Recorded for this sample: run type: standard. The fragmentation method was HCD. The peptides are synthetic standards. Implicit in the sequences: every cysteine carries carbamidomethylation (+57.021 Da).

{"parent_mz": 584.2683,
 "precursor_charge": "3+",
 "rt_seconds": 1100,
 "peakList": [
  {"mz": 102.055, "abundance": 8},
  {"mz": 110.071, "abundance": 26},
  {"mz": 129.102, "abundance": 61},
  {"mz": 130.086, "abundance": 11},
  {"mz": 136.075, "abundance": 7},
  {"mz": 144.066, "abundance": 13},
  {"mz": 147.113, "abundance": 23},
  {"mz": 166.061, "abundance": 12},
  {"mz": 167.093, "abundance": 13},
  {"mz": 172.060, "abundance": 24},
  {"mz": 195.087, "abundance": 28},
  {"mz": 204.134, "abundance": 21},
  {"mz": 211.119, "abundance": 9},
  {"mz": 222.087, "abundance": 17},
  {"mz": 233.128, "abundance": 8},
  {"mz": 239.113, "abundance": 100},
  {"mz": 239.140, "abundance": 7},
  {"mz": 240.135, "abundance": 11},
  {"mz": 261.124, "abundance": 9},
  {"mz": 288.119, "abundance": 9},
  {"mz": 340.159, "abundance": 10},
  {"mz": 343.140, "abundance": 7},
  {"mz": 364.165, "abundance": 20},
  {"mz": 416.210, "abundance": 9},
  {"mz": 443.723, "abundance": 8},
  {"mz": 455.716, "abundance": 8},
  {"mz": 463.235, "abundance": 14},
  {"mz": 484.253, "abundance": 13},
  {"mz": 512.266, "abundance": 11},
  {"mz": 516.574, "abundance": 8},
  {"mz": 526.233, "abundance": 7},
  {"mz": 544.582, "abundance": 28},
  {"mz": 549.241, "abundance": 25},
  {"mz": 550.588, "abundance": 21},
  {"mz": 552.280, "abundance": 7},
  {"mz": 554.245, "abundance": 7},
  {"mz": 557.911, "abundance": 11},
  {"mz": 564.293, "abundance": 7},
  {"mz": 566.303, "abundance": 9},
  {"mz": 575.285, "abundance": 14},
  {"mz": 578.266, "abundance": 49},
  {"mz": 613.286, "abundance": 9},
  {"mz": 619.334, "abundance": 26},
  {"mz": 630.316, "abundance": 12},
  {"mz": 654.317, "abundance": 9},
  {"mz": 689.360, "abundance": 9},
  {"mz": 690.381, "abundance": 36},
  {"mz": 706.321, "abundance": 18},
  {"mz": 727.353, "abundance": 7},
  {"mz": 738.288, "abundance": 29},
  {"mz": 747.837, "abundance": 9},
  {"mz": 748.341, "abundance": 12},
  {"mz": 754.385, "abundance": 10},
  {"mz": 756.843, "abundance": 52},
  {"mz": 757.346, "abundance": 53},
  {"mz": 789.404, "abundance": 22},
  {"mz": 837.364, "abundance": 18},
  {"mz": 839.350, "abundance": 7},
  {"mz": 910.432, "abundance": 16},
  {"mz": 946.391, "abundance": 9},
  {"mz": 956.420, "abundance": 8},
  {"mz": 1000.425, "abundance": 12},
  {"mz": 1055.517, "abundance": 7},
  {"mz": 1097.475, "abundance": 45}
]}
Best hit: THTGEKPYVCDVCGK
Confidence: 99%
Molecular formula: C73H115N21O25S2
Theoretical neutral mass: 1749.7814 Da
Error: +0.9 ppm
Matched intensity: 61%
Cleavages seen: 13 of 14
Order not shown by the fragments: G4-E5
Peak assignments: 102.055 = immonium E; 110.071 = immonium H; 129.102 = y1-H2O; 130.086 = y1-NH3; 136.075 = immonium Y; 147.113 = y1; 204.134 = y2; 211.119 = a2; 233.128 = internal PY-CO; 239.113 = b2; 261.124 = internal PY; 288.119 = internal TGE; 340.159 = b3; 364.165 = y3; 463.235 = y4; 526.233 = b5; 549.241 = y9++; 550.588 = y14+++; 578.266 = y5; 613.286 = y10++; 654.317 = b6; 706.321 = y12++; 738.288 = y6; 747.837 = y13-H2O++; 748.341 = y13-NH3++; 756.843 = y13++; 757.346 = y13++ isotope; 837.364 = y7; 1000.425 = y8; 1097.475 = y9